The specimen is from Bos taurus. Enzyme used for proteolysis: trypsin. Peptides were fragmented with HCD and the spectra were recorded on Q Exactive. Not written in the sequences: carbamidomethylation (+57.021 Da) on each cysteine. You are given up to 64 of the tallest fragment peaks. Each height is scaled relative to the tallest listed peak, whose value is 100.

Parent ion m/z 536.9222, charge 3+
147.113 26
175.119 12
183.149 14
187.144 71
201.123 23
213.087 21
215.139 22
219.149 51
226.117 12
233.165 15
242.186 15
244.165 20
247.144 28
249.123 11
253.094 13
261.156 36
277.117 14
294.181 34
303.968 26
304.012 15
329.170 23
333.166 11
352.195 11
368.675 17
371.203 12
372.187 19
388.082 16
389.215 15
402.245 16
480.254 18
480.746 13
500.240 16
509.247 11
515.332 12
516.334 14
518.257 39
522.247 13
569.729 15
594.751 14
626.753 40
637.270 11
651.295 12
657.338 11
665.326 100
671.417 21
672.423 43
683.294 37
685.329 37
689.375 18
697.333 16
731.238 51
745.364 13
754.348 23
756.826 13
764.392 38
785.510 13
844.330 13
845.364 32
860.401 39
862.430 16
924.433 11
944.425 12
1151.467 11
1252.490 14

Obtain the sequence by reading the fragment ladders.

Precursor m/z = 536.9222, charge = 3+, neutral mass = 1607.745 Da.

Here is the y series, read from the C-terminus and starting from water plus a proton (19.018):
y1 147.113: +128.095 = K
y2 261.156: +114.043 = N
y3 389.215: +128.059 = Q
y4 518.257: +129.042 = E
y5 665.326: +147.069 = F
y6 764.392: +99.066 = V
y7 924.433: +160.041 = C(+57.02)
From the final y ion to the whole peptide (MH+): 684.32 = unidentified residues

b ions: N-terminus first, starting mass one proton (1.007):
b2 215.139: +214.132 = tentatively L/I + T, order unknown
b3 352.195: +137.056 = H
b 685.329: +333.134 = tentatively F + W, or M(+15.99) + W, order unknown
b 845.364: +160.035 = C(+57.02)
b 944.425: +99.061 = V

Combined: <214.132>H<333.134>CVFEQNK. These steps give only the mass of each gap.

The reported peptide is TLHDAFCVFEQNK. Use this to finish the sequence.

Gap 214.132 -> TL (214.132)
Gap 333.134 -> DAF (333.132)
Peptide mass: 1607.740 Da (calculated).

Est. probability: 99%
Ion assignments: 665.326 = y5; 187.144 = a2; 518.257 = y4; 764.392 = y6; 685.329 = b6; 261.156 = y2; 845.364 = b7; 147.113 = y1; 754.348 = y12++; 215.139 = b2; 372.187 = y3-NH3; 500.240 = y4-H2O; 389.215 = y3; 944.425 = b8; 371.203 = y3-H2O; 352.195 = b3; 924.433 = y7; 333.166 = y5++; 657.338 = a6